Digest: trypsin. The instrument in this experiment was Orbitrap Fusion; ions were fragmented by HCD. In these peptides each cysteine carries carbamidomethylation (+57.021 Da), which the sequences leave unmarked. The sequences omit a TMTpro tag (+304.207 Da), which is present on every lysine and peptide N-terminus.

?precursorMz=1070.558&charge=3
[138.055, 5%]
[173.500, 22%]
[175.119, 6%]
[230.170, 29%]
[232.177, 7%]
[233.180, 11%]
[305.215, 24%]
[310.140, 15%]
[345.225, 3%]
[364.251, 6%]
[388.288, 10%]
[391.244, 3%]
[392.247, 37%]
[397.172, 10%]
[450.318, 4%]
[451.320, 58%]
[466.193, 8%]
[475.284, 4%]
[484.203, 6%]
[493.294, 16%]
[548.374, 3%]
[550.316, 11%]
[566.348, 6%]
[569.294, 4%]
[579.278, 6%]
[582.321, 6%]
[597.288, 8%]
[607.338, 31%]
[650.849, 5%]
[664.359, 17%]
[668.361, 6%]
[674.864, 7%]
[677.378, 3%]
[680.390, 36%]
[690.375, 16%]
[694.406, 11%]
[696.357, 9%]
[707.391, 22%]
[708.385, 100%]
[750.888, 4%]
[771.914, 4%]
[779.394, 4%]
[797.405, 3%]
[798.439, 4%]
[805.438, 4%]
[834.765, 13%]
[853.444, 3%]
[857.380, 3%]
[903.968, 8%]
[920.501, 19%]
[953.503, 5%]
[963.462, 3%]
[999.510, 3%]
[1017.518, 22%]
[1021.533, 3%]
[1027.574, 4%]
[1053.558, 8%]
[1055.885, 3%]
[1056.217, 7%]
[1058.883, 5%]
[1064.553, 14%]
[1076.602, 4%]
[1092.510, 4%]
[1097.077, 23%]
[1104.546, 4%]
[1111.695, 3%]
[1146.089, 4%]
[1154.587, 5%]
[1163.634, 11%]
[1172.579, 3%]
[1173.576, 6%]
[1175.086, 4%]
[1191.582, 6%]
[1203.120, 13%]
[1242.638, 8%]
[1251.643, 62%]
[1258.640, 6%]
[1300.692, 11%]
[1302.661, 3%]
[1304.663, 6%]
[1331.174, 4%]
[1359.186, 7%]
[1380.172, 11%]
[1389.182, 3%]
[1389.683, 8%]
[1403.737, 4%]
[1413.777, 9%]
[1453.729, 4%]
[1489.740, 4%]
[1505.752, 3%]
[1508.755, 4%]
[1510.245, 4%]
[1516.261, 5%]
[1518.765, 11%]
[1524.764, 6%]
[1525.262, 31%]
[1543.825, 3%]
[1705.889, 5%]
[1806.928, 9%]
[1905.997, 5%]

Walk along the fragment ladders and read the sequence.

The precursor sits at m/z 1070.558 with charge 3+, so the neutral mass is 3208.652 Da.

y ladder (C-terminus first), start = water + proton (19.018):
y1 451.320: +432.302 = K(+304.21)
y2 566.348: +115.028 = D
y3 694.406: +128.058 = Q
y5 920.501: +226.095 = a mass that would fit E + P
y6 1076.602: +156.101 = R
y7 1163.634: +87.032 = S
y8 1300.692: +137.058 = H
y9 1413.777: +113.085 = L/I
y11 1705.889: +292.112 = a mass that would fit E + Y
y12 1806.928: +101.039 = T
y13 1905.997: +99.069 = V
The whole peptide (MH+) lies 1303.66 above the last y ion, matching a gap, not read here

b ions: N-terminus first, starting mass one proton (1.007):
b1 392.247: +391.240 = S with the terminal +304.21
b2 493.294: +101.047 = T
b3 550.316: +57.022 = G
b4 607.338: +57.022 = G
b5 708.385: +101.047 = T
b6 805.438: +97.053 = P
b8 1017.518: +212.080 = a mass that would fit D + P
b9 1104.546: +87.028 = S
b10 1191.582: +87.036 = S
b11 1304.663: +113.081 = L/I
b12 1403.737: +99.074 = V

Combined: STGGTP[212.080 Da]SSLVT[292.112 Da]LHSR[226.095 Da]QDK. These steps give only the mass of each gap. L stands for leucine or isoleucine, which have the same mass.

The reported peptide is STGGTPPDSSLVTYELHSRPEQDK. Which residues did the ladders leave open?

PD accounts for the 212.080 gap (calc. 212.080).
YE accounts for the 292.112 gap (calc. 292.106).
PE accounts for the 226.095 gap (calc. 226.095).
Calculated mass 3208.650 Da; observed 3208.652 Da.

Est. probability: 99%
Assigned peaks:
- 708.385: b5
- 1251.643: y19^2
- 451.320: y1
- 392.247: b1
- 680.390: a5
- 607.338: b4
- 305.215: cleaved tag
- 1097.077: y16^2
- 707.391: y9^2
- 1017.518: b8
- 920.501: y5
- 493.294: b2
- 690.375: b5-18
- 310.140: PPD internal
- 1064.553: precursor-18^3
- 1203.120: y18^2
- 550.316: b3
- 1300.692: y8
- 1380.172: b23^2
- 694.406: y3
- 1163.634: y7
- 397.172: PPDS internal
- 1806.928: y12
- 1413.777: y9
- 1242.638: y19-18^2
- 903.968: y12^2
- 597.288: PPDSSL internal
- 1053.558: y15^2
- 1359.186: y22^2
- 1191.582: b10
- 1173.576: b10-18
- 1258.640: b21^2
- 566.348: y2
- 364.251: a1
- 484.203: PPDSS internal
- 582.321: y7^2
- 1304.663: b11
- 953.503: y13^2
- 1705.889: y11
- 650.849: y8^2
- 1154.587: y17^2
- 1905.997: y13
- 1104.546: b9
- 1076.602: y6
- 771.914: y10^2
- 475.284: b2-18
- 1403.737: b12
- 805.438: b6
- 677.378: y3-17
- 999.510: b8-18
- 853.444: y11^2